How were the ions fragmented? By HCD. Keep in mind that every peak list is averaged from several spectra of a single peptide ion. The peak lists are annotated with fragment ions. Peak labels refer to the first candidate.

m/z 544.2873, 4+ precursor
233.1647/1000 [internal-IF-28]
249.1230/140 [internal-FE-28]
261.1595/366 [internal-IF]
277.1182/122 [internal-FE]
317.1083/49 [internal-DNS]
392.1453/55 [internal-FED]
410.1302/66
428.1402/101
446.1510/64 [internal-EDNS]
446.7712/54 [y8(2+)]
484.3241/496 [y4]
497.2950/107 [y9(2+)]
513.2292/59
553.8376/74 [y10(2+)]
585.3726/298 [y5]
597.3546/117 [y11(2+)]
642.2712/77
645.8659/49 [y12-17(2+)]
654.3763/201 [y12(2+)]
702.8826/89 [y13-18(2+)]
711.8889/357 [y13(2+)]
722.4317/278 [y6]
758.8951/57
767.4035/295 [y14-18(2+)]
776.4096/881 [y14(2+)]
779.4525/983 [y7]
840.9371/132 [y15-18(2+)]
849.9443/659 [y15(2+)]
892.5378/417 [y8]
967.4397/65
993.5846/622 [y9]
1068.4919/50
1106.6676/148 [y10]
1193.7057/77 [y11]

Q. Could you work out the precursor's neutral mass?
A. 2173.120 Da, calculated as (m/z − 1.00728) × 4.

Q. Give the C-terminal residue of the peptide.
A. Arginine (R)

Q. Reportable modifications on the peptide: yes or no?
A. Yes, the peptide is modified: oxidation on M1.

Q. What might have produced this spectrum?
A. M[Oxidation]SKIFEDNSLTIGHTPLVR 0.99